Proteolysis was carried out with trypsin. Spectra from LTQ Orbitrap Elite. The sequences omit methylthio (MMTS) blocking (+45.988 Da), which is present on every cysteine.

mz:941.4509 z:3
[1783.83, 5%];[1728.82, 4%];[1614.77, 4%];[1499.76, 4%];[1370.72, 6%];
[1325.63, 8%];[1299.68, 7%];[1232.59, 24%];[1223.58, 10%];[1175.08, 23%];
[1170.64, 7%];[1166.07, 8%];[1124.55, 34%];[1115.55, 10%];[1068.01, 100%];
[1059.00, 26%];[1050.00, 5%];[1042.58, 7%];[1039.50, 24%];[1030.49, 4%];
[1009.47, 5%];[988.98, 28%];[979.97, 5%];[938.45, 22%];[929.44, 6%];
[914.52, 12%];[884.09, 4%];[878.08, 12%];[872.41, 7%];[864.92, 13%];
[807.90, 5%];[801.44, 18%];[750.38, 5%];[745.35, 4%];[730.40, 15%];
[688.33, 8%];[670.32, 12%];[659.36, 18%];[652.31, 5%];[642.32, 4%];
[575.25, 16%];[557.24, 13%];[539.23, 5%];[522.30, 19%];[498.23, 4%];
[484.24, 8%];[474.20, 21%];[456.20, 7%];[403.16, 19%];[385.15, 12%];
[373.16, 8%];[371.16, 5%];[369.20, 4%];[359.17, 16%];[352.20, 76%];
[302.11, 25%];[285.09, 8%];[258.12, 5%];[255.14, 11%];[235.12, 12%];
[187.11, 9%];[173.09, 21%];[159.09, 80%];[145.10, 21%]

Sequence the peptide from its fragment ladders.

The uncharged mass of the precursor at m/z 941.4509 (3+) is 2821.331 Da.

From the C-terminus, the y series, with water plus one proton (19.018) as its origin:
y2 255.14: +236.12 = a gap that may be H + V (this step gives no order)
y3 352.20: +97.06 = P
y5 522.30: +170.10 = a gap that may be A + V, or G + L/I (this step gives no order)
y6 659.36: +137.06 = H
y7 730.40: +71.04 = A
y8 801.44: +71.04 = A
y9 914.52: +113.08 = L/I
y10 1042.58: +128.06 = Q
y11 1170.64: +128.06 = Q
y12 1299.68: +129.04 = perhaps E
y13 1370.72: +71.04 = A
y14 1499.76: +129.04 = E
y15 1614.77: +115.01 = D
y16 1728.82: +114.05 = N
From: last y ion; to: whole peptide (MH+); difference: 1093.52 = an unassigned stretch

The b series is read from the N-terminus and starts from a proton (1.007):
b2 173.09: +172.08 = a gap that may be A + T (this step gives no order)
b3 359.17: +186.08 = W
b4 474.20: +115.03 = D
b5 575.25: +101.05 = T
b6 688.33: +113.08 = L/I
b7 745.35: +57.02 = G

From b 745.35, y 1728.82 and the neutral mass: 349.18 = an unassigned stretch

From these steps alone: [172.08 Da]WDTLG[349.18 Da]NDEA[129.04 Da]QQLAAH[170.10 Da]P[236.12 Da]. L is written for L/I.

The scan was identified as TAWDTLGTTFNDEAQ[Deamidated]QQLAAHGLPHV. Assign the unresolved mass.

- TA: calculated 172.085, observed 172.08
- TTF: calculated 349.164, observed 349.18
- Q[Deamidated]: calculated 129.043, observed 129.04
- GL: calculated 170.106, observed 170.10
- HV: calculated 236.127, observed 236.12
Whole peptide: calculated 2821.331 Da, measured 2821.331.

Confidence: fairly high
Ions assigned:
  145.10 a2
  159.09 imm. W
  173.09 b2
  235.12 internal PH
  255.14 y2
  258.12 internal AW
  302.11 internal WD
  352.20 y3
  359.17 b3
  385.15 internal WDT-H2O
  403.16 internal WDT
  474.20 b4
  522.30 y5
  557.24 b5-H2O
  575.25 b5
  659.36 y6
  670.32 b6-H2O
  688.33 b6
  730.40 y7
  745.35 b7
  750.38 y14²⁺
  801.44 y8
  807.90 y15²⁺
  864.92 y16²⁺
  884.09 y24³⁺
  914.52 y9
  929.44 b9-H2O
  938.45 y17²⁺
  979.97 y18-H2O²⁺
  988.98 y18²⁺
  1030.49 y19-H2O²⁺
  1039.50 y19²⁺
  1042.58 y10
  1059.00 y20-H2O²⁺
  1068.01 y20²⁺
  1115.55 y21-H2O²⁺
  1124.55 y21²⁺
  1166.07 y22-H2O²⁺
  1170.64 y11
  1175.08 y22²⁺
  1223.58 y23-H2O²⁺
  1232.59 y23²⁺
  1299.68 y12
  1325.63 y24²⁺
  1370.72 y13
  1499.76 y14
  1614.77 y15
  1728.82 y16